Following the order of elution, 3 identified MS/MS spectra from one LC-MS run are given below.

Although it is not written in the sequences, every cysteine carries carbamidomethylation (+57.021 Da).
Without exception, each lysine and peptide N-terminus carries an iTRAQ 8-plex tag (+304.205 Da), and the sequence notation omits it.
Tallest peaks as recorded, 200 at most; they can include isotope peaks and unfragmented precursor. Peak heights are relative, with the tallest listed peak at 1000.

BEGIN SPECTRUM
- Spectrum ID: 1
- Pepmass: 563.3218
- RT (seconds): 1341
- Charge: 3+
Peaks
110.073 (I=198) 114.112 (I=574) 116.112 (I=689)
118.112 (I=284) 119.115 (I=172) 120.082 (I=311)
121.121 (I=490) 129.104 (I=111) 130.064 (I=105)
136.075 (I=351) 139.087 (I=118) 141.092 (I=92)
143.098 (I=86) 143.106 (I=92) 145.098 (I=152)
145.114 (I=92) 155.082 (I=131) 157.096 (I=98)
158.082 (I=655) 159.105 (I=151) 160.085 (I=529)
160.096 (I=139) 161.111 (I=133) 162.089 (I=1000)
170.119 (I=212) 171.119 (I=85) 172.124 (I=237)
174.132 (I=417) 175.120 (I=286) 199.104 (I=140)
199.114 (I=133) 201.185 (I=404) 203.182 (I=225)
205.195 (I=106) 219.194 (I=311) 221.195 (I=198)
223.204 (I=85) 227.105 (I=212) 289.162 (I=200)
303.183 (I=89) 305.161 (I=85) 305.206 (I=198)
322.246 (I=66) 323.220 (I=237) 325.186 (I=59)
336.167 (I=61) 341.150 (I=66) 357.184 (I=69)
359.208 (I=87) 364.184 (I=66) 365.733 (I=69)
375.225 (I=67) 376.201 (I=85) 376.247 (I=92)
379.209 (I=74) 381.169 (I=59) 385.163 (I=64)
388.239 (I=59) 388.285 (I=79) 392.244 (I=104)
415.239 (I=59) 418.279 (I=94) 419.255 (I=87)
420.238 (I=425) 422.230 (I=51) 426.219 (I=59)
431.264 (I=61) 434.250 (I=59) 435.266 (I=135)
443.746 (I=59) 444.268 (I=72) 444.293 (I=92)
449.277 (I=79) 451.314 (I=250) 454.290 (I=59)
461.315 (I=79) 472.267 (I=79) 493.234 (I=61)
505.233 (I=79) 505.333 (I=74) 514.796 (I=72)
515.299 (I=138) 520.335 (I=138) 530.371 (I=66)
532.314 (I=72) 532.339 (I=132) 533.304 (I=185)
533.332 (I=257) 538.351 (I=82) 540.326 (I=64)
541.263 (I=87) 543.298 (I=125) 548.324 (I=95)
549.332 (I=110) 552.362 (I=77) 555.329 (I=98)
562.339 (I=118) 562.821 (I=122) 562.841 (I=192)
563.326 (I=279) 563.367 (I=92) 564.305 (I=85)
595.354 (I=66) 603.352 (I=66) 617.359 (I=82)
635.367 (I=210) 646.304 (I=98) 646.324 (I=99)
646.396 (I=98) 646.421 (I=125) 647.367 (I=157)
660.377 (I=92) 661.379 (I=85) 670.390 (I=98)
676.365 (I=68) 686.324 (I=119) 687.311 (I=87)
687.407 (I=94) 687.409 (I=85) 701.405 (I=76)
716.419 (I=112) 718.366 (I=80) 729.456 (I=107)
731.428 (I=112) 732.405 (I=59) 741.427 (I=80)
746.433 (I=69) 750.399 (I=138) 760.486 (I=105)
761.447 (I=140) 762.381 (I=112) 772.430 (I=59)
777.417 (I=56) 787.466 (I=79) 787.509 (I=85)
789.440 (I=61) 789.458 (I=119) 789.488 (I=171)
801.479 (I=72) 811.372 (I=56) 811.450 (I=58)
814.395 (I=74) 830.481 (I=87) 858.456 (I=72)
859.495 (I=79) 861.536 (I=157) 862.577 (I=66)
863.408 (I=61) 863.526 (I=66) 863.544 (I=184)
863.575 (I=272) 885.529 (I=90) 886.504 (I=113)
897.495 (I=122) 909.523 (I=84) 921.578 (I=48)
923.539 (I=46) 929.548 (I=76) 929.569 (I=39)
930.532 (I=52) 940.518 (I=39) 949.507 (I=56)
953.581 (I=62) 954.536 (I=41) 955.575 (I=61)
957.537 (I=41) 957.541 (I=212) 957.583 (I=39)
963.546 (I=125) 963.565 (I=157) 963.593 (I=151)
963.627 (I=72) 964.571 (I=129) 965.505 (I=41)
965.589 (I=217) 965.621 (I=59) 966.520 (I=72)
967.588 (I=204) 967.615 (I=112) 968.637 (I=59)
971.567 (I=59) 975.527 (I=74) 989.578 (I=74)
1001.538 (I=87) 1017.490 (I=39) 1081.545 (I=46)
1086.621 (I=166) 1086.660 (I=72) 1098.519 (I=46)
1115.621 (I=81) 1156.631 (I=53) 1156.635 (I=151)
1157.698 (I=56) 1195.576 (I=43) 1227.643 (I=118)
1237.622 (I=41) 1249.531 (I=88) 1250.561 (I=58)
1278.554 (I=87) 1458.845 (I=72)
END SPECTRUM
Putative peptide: RPEAAGAAGAPLFR, probability 90%
Chemical formula: C68[13C]7H122N23[15N]O20
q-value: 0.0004
Observed mass: 1686.944 Da
Interpreted peaks: 114.112 [reporter]; 116.112 [reporter]; 118.112 [reporter]; 119.115 [reporter]; 121.121 [reporter]; 175.120 [y1]; 305.161 [y2-NH3]; 415.239 [b5 2+]; 435.266 [y3]; 461.315 [b1]; 514.796 [b8 2+]; 515.299 [y4-NH3]; 530.371 [a2]; 532.314 [y4]; 543.298 [b9 2+]; 563.326 [precursor 3+]; 603.352 [y5]; 660.377 [y6]; 670.390 [b3-NH3]; 687.409 [b3]; 731.428 [y7]; 741.427 [b4-NH3]; 886.504 [b6]; 929.548 [a7]; 930.532 [y10]; 940.518 [b7-NH3]; 957.541 [b7]; 1001.538 [y11]; 1156.635 [b10]; 1227.643 [y13]

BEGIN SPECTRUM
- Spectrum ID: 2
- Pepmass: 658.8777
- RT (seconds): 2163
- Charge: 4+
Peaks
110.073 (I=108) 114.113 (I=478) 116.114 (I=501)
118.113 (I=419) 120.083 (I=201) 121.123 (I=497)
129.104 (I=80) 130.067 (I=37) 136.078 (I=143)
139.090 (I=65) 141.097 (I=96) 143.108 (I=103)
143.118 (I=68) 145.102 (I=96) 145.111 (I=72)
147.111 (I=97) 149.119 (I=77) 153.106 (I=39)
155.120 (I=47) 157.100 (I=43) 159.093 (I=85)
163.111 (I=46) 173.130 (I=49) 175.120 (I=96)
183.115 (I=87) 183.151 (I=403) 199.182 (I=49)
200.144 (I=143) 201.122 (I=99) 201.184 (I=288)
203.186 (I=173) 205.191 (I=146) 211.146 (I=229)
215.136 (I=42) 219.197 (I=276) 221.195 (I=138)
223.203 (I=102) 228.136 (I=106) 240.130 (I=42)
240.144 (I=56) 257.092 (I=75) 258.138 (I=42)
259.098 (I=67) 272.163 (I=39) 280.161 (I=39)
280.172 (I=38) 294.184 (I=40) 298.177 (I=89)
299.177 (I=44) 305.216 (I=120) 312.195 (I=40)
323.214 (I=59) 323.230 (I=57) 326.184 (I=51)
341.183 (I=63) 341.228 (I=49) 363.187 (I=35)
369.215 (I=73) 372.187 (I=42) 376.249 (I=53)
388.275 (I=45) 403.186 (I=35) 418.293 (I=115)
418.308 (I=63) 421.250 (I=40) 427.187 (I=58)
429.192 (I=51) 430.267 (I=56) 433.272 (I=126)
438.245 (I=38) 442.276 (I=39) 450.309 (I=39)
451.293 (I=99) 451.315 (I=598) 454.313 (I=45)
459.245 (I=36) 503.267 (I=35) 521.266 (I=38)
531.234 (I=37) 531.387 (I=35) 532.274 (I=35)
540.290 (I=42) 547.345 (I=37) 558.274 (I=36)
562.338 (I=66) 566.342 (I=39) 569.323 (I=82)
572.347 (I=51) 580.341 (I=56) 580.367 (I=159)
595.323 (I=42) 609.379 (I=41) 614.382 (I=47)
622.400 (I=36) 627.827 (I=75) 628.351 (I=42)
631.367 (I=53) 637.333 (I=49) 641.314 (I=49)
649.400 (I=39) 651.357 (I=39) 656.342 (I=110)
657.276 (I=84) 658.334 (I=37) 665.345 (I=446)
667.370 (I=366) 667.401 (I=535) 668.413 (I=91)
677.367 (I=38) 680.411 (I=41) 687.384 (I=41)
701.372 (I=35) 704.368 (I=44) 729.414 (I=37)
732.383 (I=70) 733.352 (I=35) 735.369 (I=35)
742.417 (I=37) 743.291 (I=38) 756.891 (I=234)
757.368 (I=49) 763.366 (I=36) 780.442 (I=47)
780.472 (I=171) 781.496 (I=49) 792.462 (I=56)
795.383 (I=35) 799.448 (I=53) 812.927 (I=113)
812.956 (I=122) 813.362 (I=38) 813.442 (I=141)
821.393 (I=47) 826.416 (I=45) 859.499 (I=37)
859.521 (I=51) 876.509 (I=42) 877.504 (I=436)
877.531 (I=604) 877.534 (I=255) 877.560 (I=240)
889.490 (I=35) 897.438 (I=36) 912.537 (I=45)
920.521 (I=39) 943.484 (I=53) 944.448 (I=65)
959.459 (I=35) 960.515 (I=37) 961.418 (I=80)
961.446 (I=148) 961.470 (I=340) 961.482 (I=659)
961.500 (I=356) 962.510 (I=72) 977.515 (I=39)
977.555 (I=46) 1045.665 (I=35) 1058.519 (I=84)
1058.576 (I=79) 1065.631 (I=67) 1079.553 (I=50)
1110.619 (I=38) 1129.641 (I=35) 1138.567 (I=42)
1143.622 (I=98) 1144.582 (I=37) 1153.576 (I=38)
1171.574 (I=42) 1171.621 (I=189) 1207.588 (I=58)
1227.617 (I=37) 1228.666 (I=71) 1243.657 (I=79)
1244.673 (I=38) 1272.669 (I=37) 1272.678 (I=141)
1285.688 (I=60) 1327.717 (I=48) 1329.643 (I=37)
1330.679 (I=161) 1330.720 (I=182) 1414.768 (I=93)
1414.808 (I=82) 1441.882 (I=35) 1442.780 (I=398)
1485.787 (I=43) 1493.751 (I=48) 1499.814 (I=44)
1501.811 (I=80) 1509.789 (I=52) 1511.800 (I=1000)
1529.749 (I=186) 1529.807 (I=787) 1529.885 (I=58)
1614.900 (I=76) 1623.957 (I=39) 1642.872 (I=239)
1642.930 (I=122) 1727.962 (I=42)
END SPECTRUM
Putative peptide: QCRPDPLTGLSLLPLSEK, probability 99%
Chemical formula: C102[13C]14H198N30[15N]2O34S
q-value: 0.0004
Observed mass: 2631.482 Da
Interpreted peaks: 114.113 [reporter]; 116.114 [reporter]; 118.113 [reporter]; 173.130 [internal LS-CO]; 183.115 [internal LS-H2O]; 183.151 [internal PL-CO]; 201.122 [internal LS]; 211.146 [internal PL]; 272.163 [internal LTG]; 298.177 [internal PLS]; 369.215 [internal PLTG]; 430.267 [y5-H2O 2+]; 433.272 [b1]; 451.315 [y1]; 521.266 [b6-NH3 2+]; 580.367 [y2]; 627.827 [b8-H2O 2+]; 656.342 [b9-H2O 2+]; 665.345 [b9 2+]; 667.401 [y3]; 732.383 [b3-NH3]; 756.891 [b11-NH3 2+]; 780.472 [y4]; 812.956 [b12-H2O 2+]; 813.442 [b12-NH3 2+]; 859.521 [y5-H2O]; 877.531 [y5]; 943.484 [b5-H2O]; 944.448 [b5-NH3]; 961.482 [b5]; 1058.519 [b6]; 1143.622 [a7]; 1171.621 [b7]; 1244.673 [a8]; 1272.678 [b8]; 1442.780 [b10]; 1501.811 [a11]; 1511.800 [b11-H2O]; 1529.807 [b11]; 1614.900 [a12]; 1642.872 [b12]

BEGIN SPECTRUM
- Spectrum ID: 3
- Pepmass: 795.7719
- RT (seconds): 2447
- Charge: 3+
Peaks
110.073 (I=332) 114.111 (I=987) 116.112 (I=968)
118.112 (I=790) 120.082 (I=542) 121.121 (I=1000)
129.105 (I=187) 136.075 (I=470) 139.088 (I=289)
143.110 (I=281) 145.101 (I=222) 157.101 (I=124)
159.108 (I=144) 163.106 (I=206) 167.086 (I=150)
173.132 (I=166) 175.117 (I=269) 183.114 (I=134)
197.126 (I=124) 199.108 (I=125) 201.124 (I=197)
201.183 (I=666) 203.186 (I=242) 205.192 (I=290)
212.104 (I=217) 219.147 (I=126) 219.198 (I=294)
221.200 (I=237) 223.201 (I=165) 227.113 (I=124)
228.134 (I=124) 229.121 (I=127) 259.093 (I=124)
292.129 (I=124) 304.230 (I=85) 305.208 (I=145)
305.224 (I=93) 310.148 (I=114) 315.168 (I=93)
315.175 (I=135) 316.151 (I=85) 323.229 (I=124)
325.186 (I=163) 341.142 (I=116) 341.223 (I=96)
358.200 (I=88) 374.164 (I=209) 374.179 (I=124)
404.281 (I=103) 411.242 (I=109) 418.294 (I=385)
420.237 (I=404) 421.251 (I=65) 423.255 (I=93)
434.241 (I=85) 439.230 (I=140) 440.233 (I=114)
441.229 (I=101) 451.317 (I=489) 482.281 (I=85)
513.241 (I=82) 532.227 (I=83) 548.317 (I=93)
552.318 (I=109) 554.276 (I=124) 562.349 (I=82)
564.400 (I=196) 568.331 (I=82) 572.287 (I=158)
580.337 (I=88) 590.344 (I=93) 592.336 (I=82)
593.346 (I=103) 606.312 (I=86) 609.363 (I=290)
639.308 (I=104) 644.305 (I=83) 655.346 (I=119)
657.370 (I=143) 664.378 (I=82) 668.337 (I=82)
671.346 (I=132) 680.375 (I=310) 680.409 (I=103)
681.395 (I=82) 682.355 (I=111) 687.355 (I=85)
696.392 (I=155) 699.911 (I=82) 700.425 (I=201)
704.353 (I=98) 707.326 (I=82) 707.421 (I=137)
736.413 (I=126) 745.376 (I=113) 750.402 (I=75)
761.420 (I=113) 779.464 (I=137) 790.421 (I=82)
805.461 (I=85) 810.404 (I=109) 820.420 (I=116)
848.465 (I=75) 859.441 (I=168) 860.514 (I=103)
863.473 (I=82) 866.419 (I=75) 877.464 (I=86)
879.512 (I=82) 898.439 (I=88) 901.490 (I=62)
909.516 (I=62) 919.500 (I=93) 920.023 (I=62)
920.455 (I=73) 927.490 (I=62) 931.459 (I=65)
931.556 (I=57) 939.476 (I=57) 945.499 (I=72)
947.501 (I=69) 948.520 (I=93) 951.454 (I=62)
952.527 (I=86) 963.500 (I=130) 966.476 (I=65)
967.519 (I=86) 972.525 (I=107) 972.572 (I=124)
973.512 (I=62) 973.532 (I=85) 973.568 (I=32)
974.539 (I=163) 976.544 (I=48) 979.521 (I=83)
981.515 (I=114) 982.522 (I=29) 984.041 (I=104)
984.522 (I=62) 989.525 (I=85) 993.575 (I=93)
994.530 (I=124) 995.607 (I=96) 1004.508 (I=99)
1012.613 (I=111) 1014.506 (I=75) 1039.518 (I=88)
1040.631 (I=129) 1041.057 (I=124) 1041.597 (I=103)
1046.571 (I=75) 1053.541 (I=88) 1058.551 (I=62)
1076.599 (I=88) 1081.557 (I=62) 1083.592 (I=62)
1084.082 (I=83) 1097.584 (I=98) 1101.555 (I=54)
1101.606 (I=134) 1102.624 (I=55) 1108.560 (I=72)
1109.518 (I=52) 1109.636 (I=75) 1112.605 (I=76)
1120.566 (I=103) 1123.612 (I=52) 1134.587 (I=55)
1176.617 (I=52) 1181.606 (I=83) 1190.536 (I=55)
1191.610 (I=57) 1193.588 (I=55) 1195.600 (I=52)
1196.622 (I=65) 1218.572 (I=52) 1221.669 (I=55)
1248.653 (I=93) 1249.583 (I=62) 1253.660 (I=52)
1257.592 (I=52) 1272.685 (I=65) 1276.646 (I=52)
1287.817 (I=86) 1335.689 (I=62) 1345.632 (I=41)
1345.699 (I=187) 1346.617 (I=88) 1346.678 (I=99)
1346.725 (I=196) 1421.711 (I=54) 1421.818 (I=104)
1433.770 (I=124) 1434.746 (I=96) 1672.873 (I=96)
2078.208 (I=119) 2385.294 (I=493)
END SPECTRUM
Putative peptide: DKTSPFELYQFFVR, probability 90%
Chemical formula: C99[13C]14H169N25[15N]2O29
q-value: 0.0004
Observed mass: 2384.294 Da
Interpreted peaks: 114.111 [reporter]; 116.112 [reporter]; 118.112 [reporter]; 121.121 [reporter]; 136.075 [immonium Y]; 175.117 [y1]; 420.237 [b1]; 421.251 [y3]; 568.331 [y4]; 696.392 [y5]; 859.441 [y6]; 972.525 [y7]; 973.532 [y7 13C]; 974.539 [y13-H2O 2+]; 1012.613 [a4]; 1040.631 [b4]; 1097.584 [b13-NH3 2+]; 1101.555 [y8]; 1248.653 [y9]; 1345.699 [y10]; 1672.873 [b9-NH3]; 2385.294 [precursor]

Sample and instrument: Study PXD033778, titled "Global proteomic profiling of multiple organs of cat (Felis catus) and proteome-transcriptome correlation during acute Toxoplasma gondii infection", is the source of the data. The sample was prepared from Felis catus. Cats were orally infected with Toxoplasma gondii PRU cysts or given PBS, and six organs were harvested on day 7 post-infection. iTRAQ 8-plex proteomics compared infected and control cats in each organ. Tissue lysed in urea/thiourea, trypsin digestion, 8-plex iTRAQ labelling, SCX into 20 fractions, nanoLC on C18, TripleTOF 5600 data-dependent acquisition. Recorded for this sample: time: 7 days post-infection. Proteolytic enzyme: trypsin. What were the spectra measured on? TripleTOF 5600.